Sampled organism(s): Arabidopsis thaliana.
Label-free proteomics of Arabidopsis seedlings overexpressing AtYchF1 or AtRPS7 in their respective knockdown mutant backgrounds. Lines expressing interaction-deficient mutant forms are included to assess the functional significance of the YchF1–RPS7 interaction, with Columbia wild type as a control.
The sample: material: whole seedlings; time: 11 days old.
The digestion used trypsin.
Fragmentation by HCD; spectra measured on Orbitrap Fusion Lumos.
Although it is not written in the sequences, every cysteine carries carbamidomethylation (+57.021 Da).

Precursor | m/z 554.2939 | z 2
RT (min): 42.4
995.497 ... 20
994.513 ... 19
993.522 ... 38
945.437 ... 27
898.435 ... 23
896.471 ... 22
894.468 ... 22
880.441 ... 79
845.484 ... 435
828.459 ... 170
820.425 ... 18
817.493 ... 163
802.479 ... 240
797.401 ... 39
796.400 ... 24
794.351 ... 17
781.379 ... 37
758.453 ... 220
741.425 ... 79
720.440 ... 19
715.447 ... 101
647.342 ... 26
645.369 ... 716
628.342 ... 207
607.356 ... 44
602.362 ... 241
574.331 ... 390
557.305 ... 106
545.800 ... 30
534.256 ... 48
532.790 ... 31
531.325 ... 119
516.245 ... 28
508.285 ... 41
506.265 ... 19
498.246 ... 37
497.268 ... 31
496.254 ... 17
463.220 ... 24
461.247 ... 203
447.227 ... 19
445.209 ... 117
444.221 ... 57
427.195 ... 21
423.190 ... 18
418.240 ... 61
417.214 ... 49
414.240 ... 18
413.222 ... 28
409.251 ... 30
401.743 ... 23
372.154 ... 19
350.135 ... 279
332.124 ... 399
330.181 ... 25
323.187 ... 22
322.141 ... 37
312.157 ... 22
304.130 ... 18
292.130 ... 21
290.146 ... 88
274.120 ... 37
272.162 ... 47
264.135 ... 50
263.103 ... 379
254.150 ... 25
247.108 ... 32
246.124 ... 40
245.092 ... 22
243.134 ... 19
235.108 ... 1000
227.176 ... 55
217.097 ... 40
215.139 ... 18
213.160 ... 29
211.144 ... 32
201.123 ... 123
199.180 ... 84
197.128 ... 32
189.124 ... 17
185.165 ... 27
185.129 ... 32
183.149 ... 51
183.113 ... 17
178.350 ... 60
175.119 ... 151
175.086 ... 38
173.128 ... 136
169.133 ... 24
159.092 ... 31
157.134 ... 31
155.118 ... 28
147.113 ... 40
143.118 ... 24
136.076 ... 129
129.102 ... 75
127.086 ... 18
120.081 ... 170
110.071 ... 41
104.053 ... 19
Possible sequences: {"DFSLALK(carb)DR": "highly likely, 90%"}
Chemical formula: C48H78N14O16
Monoisotopic mass: 1106.5720 Da
Precursor error: +1.1 ppm
Explained intensity: 66%
Bond coverage: 7 of 8
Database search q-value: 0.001
Stretches of unproven order: D1-F2
Peaks accounted for:
mz,ion
235.108,a2
645.369,y5
845.484,y7
332.124,b3-H2O
574.331,y4
263.103,b2
350.135,b3
758.453,y6
628.342,y5-NH3
461.247,y3
828.459,y7-NH3
120.081,immonium F
175.119,y1
173.128,SL-CO internal
201.123,SL internal
445.209,b4-H2O
557.305,y4-NH3
290.146,y2
741.425,y6-NH3
444.221,y3-NH3
534.256,b5
272.162,SLA internal
322.141,a3
185.129,LA internal
157.134,LA-CO internal
516.245,b5-H2O
647.342,b6
254.150,SLA-H2O internal
463.220,b4
245.092,b2-H2O
323.187,y5²⁺
506.265,a5
414.240,y7-H2O²⁺
183.113,SL-H2O internal